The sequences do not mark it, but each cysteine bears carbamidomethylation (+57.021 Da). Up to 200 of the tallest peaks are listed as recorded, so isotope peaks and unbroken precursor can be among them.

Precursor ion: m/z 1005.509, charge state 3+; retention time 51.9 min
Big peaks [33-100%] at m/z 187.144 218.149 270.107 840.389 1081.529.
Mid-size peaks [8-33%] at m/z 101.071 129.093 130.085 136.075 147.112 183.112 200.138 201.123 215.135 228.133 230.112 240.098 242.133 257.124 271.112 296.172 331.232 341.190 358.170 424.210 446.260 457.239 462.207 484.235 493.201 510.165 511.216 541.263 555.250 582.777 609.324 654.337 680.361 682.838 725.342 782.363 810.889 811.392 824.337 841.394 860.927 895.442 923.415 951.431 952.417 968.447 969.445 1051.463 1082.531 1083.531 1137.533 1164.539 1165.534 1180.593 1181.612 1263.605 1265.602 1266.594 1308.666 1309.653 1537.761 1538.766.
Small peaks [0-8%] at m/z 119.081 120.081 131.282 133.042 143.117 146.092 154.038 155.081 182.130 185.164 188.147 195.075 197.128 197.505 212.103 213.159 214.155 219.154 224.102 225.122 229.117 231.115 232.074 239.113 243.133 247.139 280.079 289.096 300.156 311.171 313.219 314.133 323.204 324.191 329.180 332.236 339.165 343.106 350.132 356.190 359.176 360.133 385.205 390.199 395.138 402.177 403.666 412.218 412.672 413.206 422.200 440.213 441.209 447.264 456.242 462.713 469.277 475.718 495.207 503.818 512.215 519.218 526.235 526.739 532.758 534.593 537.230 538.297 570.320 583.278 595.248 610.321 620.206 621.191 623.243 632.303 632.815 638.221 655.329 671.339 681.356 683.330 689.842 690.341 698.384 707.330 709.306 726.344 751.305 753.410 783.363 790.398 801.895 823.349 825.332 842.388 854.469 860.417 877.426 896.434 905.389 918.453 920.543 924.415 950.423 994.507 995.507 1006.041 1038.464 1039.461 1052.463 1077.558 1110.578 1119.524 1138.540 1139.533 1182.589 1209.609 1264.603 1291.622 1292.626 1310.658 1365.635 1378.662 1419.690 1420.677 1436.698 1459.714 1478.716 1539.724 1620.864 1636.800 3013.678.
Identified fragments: 270.107 -> int PGD; 1081.529 -> y9+; 218.149 -> y2+; 187.144 -> a2+; 840.389 -> y7+; 358.170 -> int TQQ; 147.112 -> y1+; 511.216 -> int PGDPGS; 1180.593 -> y10+; 1082.531 -> y9+ isotope; 215.135 -> b2+; 446.260 -> y4+; 101.071 -> Q immonium; 968.447 -> y8+; 457.239 -> int VTQQ; 609.324 -> y5+; 130.085 -> y1-NH3+; 951.431 -> y8-NH3+; 200.138 -> y2-H2O+; 541.263 -> y9++; 680.361 -> y6+; 331.232 -> y3+; 271.112 -> int PGD isotope; 1537.761 -> y13+; 1265.602 -> b13+; 841.394 -> y7+ isotope; 1308.666 -> y11+; 1538.766 -> y13+ isotope; 510.165 -> int CAYD; 725.342 -> b8+; 1137.533 -> b12+; 201.123 -> y2-NH3+; 969.445 -> y8+ isotope; 484.235 -> b5+; 136.075 -> Y immonium; 1083.531 -> y9+ 2nd isotope; 314.133 -> int PTD; 512.215 -> int PGDPGS isotope; 350.132 -> int AYD; 440.213 -> int PGSPT; 311.171 -> int VTQ-H2O; 1291.622 -> y11-NH3+; 475.718 -> y8-H2O++; 456.242 -> a5+; 1038.464 -> b11+; 950.423 -> y8-H2O+; 1436.698 -> y12+; 1378.662 -> b14+; 726.344 -> b8+ isotope; 1119.524 -> b12-H2O+; 707.330 -> b8-H2O+; 395.138 -> int CAY; 339.165 -> int PGSP; 1138.540 -> b12+ isotope; 360.133 -> int QCA; 1419.690 -> y12-NH3+; 823.349 -> y7-NH3+; 188.147 -> a2+ isotope; 1636.800 -> y14+; 1039.461 -> b11+ isotope; 447.264 -> y4+ isotope; 133.042 -> C(cam) immonium; 1459.714 -> b15-H2O+; 329.180 -> int VTQ; 332.236 -> y3+ isotope; 359.176 -> int TQQ isotope; 197.128 -> b2-H2O+; 356.190 -> int QQV; 1292.626 -> y11-NH3+ isotope; 300.156 -> int DIA; 469.277 -> int QQVI; 402.177 -> int IQC; 532.758 -> y9-NH3++; 219.154 -> y2+ isotope; 313.219 -> y3-H2O+
Best match: TLPGDPGSPTDVQLVTQQVIQCAYDIAK
Probability correct: 99%
Modified residues: only the fixed ones; Calculated monoisotopic mass: 3013.5067 Da; Intensity explained: 55%; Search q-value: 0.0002; Source protein: ARF GTPase-activating protein GIT2 (GIT2, Q14161); Location: 717-744

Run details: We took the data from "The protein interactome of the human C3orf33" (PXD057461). This sample is of Homo sapiens origin. Recorded for this sample: strain: U2OS; material: cells; genotype: stable expression of 3xFlag-tagged C3orf33; treatment: anti-Flag affinity purification; medium: DMEM high glucose with 10% FBS; extract: anti-Flag bead eluate (3xFlag peptide competition). Digestion: trypsin. MS/MS acquired on Q Exactive.